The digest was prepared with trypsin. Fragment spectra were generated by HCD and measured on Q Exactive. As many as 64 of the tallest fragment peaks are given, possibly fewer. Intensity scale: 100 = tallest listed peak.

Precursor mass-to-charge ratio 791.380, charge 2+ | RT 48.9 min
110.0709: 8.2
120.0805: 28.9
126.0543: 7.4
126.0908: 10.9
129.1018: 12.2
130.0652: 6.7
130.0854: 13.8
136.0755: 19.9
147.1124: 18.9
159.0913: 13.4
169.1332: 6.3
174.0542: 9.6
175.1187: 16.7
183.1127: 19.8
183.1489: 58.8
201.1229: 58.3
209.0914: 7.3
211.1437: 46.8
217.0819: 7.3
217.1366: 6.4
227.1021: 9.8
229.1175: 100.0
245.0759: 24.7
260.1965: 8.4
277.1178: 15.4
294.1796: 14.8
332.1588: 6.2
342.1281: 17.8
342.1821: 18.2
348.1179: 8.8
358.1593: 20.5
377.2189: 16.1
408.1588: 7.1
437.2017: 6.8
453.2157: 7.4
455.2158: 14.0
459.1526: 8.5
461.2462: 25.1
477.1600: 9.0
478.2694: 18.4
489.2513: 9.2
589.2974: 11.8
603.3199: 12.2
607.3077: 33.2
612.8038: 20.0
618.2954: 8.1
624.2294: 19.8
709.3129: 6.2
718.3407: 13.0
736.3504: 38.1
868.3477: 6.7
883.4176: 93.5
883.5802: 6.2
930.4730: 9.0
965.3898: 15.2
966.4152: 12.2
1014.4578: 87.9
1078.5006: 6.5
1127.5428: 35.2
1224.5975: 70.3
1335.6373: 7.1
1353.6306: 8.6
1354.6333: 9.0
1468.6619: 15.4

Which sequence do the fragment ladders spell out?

A neutral mass of 1580.745 Da follows from the precursor at m/z 791.380 with charge 2+.

Take water plus a proton (19.018) as the start and read the y series from the C-terminus:
y1 147.1124: +128.0946 = K
y2 260.1965: +113.0841 = L/I
y? 478.2694: +218.0729 = perhaps A + M(+15.99), or M + S (order unknown)
y? 607.3077: +129.0383 = E
y? 736.3504: +129.0427 = E
y? 883.4176: +147.0672 = F
y? 1014.4578: +131.0402 = M
y? 1127.5428: +113.0850 = L/I
y? 1224.5975: +97.0547 = P
y? 1353.6306: +129.0331 = E
y? 1468.6619: +115.0313 = D
From: last y ion; to: whole peptide (MH+); difference: 113.09 = L/I

b ions read from the N-terminal end; the starting point is a proton (1.007):
b2 229.1175: +228.1102 = perhaps D + L/I, or E + V, or M + P (order unknown)
b3 358.1593: +129.0418 = E
b4 455.2158: +97.0565 = P

The steps fix LDEPLMFEE[218.0729]LK, where a mass stands for residues that they leave open. Each L may be isoleucine.

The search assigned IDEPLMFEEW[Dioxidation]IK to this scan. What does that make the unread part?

W[Dioxidation] weighs 218.069, for the gap of 218.0729.
Total: 1580.743 Da calculated, 1580.745 Da from the precursor.

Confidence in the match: strong, 90%
Assigned peaks: 120.0805: imm. F; 129.1018: y1-H2O; 130.0854: y1-NH3; 147.1124: y1; 159.0913: imm. W; 183.1489: internal PL-CO; 201.1229: a2; 209.0914: internal EP-H2O; 211.1437: internal PL; 217.0819: internal DE-CO; 227.1021: internal EP; 229.1175: b2; 245.0759: internal DE; 260.1965: y2; 277.1178: internal FE; 332.1588: internal W[Dioxidation]I; 342.1281: internal DEP; 342.1821: internal PLM; 348.1179: internal EW[Dioxidation]; 358.1593: b3; 408.1588: internal MFE; 437.2017: b4-H2O; 455.2158: b4; 459.1526: internal EEW[Dioxidation]-H2O; 477.1600: internal EEW[Dioxidation]; 478.2694: y3; 489.2513: internal PLMF; 589.2974: y4-H2O; 607.3077: y4; 612.8038: y9 2+; 618.2954: internal PLMFE; 624.2294: internal FEEW[Dioxidation]; 718.3407: y5-H2O; 736.3504: y5; 883.4176: y6; 1014.4578: y7; 1127.5428: y8; 1224.5975: y9; 1335.6373: y10-H2O; 1353.6306: y10; 1354.6333: y10 13C; 1468.6619: y11